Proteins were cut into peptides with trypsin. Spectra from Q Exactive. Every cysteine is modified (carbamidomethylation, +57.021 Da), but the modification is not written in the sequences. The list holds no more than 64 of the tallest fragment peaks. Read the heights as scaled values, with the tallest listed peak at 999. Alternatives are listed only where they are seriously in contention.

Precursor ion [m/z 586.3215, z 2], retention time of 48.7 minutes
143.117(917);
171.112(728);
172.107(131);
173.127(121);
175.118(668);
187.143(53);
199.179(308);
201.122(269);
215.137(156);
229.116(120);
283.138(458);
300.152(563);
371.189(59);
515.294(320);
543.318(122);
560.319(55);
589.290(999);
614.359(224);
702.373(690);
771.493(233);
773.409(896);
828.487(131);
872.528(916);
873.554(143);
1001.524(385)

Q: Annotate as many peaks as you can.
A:
ion	m/z
y1	175.118
y5	589.290
y6	702.373
y7	773.409
y9	1001.524
b2	171.112
b3	300.152
a2	143.117
internal-VE-CO	201.122
internal-VE	229.116
internal-ALGE	371.189

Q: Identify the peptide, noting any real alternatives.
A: {"AVEVALGELDR": "99%"}

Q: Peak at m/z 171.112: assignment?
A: m/z 171.112, ion b2, the first 2 residues (AV), charge 1+.

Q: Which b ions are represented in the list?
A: b2 and b3.